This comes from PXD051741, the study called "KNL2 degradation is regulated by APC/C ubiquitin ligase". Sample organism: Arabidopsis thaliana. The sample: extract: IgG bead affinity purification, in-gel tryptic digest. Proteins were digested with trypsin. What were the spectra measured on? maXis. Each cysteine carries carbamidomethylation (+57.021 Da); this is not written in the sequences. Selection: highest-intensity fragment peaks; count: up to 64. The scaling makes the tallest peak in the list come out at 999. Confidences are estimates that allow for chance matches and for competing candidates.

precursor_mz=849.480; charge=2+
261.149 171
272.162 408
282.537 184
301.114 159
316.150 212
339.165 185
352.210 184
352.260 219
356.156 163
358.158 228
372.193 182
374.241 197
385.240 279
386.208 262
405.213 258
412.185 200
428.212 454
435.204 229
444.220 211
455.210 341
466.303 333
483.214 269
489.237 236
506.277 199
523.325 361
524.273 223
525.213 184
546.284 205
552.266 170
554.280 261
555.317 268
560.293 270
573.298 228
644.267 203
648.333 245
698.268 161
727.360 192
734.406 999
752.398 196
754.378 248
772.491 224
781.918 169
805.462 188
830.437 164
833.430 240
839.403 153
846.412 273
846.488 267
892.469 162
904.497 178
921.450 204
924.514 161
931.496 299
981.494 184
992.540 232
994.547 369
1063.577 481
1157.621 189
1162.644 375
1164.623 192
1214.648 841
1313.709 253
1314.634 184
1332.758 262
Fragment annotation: 524.273 = y4, 734.406 = y6 +PL, 994.547 = y8 +FI, 1157.621 = y9 +Y, 1214.648 = y10 +G, 1313.709 = y11 +V, 272.162 = b3 +SLA, 385.240 = b4 +L, 466.303 = b5-18, 523.325 = b6-18
Sequence: SLALVGYFIPLYDVK (99%)
Mods: none | Elemental formula: C84H128N16O21 | Share of listed intensity explained: 26% | Cleavages seen: 7 of 14 | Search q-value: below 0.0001 | Order not shown by the fragments: S1-A3, F8-I9, P10-L11, Y12-K15